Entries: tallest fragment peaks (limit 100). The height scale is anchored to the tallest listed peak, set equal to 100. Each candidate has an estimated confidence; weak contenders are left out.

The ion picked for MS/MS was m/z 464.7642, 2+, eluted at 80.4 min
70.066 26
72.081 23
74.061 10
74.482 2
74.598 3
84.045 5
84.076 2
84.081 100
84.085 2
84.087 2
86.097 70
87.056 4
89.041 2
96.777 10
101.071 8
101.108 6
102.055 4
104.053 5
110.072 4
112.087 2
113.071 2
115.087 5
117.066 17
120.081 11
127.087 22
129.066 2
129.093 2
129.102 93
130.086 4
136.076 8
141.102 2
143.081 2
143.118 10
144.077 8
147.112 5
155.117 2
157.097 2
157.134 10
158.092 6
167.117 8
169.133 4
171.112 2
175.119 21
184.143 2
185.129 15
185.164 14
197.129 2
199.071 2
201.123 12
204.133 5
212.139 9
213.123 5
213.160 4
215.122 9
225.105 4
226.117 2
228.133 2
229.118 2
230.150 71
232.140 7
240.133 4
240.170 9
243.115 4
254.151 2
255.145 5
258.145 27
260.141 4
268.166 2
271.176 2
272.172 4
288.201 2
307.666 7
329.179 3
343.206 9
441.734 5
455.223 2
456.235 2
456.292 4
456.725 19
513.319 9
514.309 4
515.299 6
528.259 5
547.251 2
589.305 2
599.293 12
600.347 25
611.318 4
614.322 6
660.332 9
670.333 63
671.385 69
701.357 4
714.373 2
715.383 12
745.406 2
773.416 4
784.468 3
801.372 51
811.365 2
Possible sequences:
#1 [Carbamidomethyl]-SLASGIAPR, 0.85
Formula: C39H69N13O13; Intensity explained: 34%; Bonds covered: 8 of 8; Observed mass: 927.514 Da; Residues the ladder does not order: none
Marked peaks:
- immonium P, 70.066
- immonium L/I, 86.097
- immonium R-NH3, 112.087
- a1, 117.066
- y1-NH3, 158.092
- y1, 175.119
- a2, 230.150
- b2-H2O, 240.133
- y2-NH3, 255.145
- b2, 258.145
- y2, 272.172
- b3, 329.179
- y3, 343.206
- b5-H2O, 455.223
- y4, 456.292
- y5, 513.319
- y6, 600.347
- y7, 671.385
- y8, 784.468

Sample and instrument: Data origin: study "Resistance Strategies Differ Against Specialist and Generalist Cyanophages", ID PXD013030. Sample conditions: organism: Synechococcus; treatment: cyanophage infection. The digesting enzyme was trypsin. Which instrument and fragmentation? Q Exactive and HCD.